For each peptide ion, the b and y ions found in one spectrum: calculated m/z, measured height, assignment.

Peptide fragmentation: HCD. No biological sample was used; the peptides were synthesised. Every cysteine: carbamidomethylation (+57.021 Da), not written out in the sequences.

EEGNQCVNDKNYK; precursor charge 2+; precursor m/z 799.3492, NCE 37
147.113,62.7(y1) 259.092,50.0(b2) 310.176,66.0(y2) 424.219,100.0(y3) 552.314,62.7(y4)
667.341,16.0(y5) 781.384,80.9(y6) 880.452,47.9(y7) 1040.483,76.6(y8)

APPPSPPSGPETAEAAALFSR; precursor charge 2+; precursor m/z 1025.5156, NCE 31
169.097,33.0(b2) 175.119,2.0(y1) 262.151,1.0(y2) 266.150,13.0(b3) 363.203,3.0(b4)
409.219,2.0(y3) 450.235,11.0(b5) 522.303,2.0(y4) 547.287,1.0(b6) 593.341,2.0(y5)
664.378,1.0(y6) 735.415,4.0(y7) 752.376,4.0(y15^2) 800.902,63.0(y16^2) 844.418,3.0(y17^2)
864.457,1.0(y8) 892.944,4.0(y18^2) 935.495,2.0(y9) 941.471,100.0(y19^2) 989.997,27.0(y20^2)
1036.542,3.0(y10) 1262.638,4.0(y12) 1319.659,4.0(y13) 1406.691,3.0(y14) 1503.744,8.0(y15)
1600.797,19.0(y16) 1687.829,4.0(y17) 1784.881,10.0(y18) 1881.934,13.0(y19)

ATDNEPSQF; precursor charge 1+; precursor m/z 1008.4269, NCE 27
294.145,9.0(y2) 381.177,5.0(y3) 402.162,3.0(b4) 478.230,100.0(y4) 531.205,19.0(b5)
607.272,3.0(y5) 628.257,3.0(b6) 715.289,4.0(b7) 843.348,8.0(b8)

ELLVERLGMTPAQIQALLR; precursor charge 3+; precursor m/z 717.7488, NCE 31
175.119,21.0(y1) 243.134,55.0(b2) 288.203,12.0(y2) 300.695,2.0(y5^2) 356.218,18.0(b3)
401.287,12.0(y3) 455.286,4.0(b4) 472.324,36.0(y4) 505.311,75.0(y9^2) 521.292,2.0(b9^2)
555.835,13.0(y10^2) 600.383,86.0(y5) 706.408,1.0(y13^2) 713.467,73.0(y6) 719.890,1.0(b13^2)
740.430,6.0(b6) 784.459,14.0(y14^2) 840.461,8.0(b15^2) 841.525,59.0(y7) 848.980,51.0(y15^2)
853.514,4.0(b7) 898.514,75.0(y16^2) 910.536,11.0(b8) 912.562,38.0(y8) 955.056,100.0(y17^2)
1009.615,92.0(y9) 1011.598,7.0(y18^2) 1041.576,20.0(b9) 1110.663,9.0(y10) 1142.624,43.0(b10)
1310.714,6.0(b12) 1411.809,2.0(y13) 1438.772,6.0(b13)

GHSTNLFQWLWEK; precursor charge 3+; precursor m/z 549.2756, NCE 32
147.113,9.0(y1) 195.088,10.0(b2) 249.109,1.0(b5^2) 276.155,13.0(y2) 282.120,5.0(b3)
305.651,4.0(b6^2) 379.185,3.0(b7^2) 381.203,1.0(y5^2) 383.167,2.0(b4) 462.235,44.0(y3)
497.210,41.0(b5) 575.319,29.0(y4) 610.294,100.0(b6) 757.363,16.0(b7) 761.398,52.0(y5)
885.421,11.0(b8) 889.457,35.0(y6) 1036.525,8.0(y7) 1071.501,2.0(b9) 1184.585,2.0(b10)

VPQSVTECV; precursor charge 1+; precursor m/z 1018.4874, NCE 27
197.128,12.4(b2) 278.117,21.4(y2) 325.187,23.6(b3) 407.159,7.9(y3) 412.219,65.2(b4)
508.207,16.9(y4) 511.287,97.8(b5) 607.276,9.0(y5) 612.335,58.4(b6) 694.308,15.7(y6)
741.378,100.0(b7) 822.366,15.7(y7) 901.408,69.7(b8) 919.419,94.4(y8)

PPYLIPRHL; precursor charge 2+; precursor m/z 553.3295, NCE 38
132.102,5.0(y1) 195.113,9.0(b2) 261.661,1.0(y4^2) 269.161,27.0(y2) 358.176,11.0(b3)
419.253,3.0(b7^2) 425.262,6.0(y3) 456.277,1.0(y7^2) 471.260,14.0(b4) 504.803,7.0(y8^2)
522.315,100.0(y4) 584.344,5.0(b5) 635.399,51.0(y5) 748.483,87.0(y6) 837.498,2.0(b7)
911.546,88.0(y7) 1008.599,73.0(y8)

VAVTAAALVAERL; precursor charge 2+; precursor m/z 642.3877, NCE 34
171.113,75.0(b2) 270.181,16.0(b3) 288.203,13.0(y2) 371.229,9.0(b4) 386.240,3.0(y7^2)
417.246,10.0(y3) 442.266,6.0(b5) 457.277,1.0(y9^2) 488.283,36.0(y4) 513.303,5.0(b6)
584.340,5.0(b7) 587.351,51.0(y5) 697.424,2.0(b8) 700.435,47.0(y6) 771.472,67.0(y7)
842.509,90.0(y8) 913.547,71.0(y9) 996.572,3.0(b11) 1014.594,100.0(y10) 1113.663,25.0(y11)
1184.700,10.0(y12)